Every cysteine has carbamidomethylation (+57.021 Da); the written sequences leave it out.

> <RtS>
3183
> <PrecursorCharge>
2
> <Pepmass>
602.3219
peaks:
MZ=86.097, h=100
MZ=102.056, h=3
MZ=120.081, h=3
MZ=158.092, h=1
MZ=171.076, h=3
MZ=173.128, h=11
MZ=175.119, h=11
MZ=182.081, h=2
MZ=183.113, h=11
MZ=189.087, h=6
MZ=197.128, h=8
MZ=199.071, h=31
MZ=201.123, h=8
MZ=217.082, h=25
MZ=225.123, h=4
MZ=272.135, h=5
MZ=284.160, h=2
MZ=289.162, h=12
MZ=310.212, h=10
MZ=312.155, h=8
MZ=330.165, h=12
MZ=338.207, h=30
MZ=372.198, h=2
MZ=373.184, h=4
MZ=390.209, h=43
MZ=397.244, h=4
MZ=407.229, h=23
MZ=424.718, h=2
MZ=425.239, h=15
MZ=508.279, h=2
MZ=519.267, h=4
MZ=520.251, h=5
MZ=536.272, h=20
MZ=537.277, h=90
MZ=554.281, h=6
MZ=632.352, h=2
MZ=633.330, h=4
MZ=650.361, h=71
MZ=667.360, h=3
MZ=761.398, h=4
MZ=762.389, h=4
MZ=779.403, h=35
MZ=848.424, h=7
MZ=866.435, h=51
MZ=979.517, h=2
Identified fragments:
- immonium L/I, 86.097
- immonium E, 102.056
- immonium F, 120.081
- y(1)-NH3, 158.092
- internal LS-CO, 173.128
- y(1), 175.119
- internal LS-H2O, 183.113
- internal SE-CO, 189.087
- a(2), 197.128
- internal SE-H2O, 199.071
- internal LS, 201.123
- internal SE, 217.082
- b(2), 225.123
- y(2)-NH3, 272.135
- y(2), 289.162
- a(3), 310.212
- internal LSE-H2O, 312.155
- internal LSE, 330.165
- b(3), 338.207
- y(3)-H2O, 372.198
- y(3)-NH3, 373.184
- y(3), 390.209
- a(4), 397.244
- b(4)-H2O, 407.229
- y(7)-H2O^2, 424.718
- b(4), 425.239
- y(4)-H2O, 519.267
- y(4)-NH3, 520.251
- b(5)-H2O, 536.272
- y(4), 537.277
- b(5), 554.281
- y(5)-H2O, 632.352
- y(5)-NH3, 633.330
- y(5), 650.361
- b(6), 667.360
- y(6)-H2O, 761.398
- y(6), 779.403
- y(7)-H2O, 848.424
- y(7), 866.435
- y(8), 979.517
Proposed sequence: (-17.03)-QLLSELFTNR
Estimated confidence: 70%
Also possible: (-17.03)-QLISELFTNR (prob. 25%)
The sequence fits with Ile and with Leu.
Measured neutral mass: 1202.629 Da

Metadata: Taxonomy: Homo sapiens. Recorded for this sample: run type: fraction series; strain: MHCC97H; material: cells; health: hepatocellular carcinoma; method: Q Exactive, data-dependent LC-MS/MS; fraction: fraction 16. Fragmentation was carried out by HCD.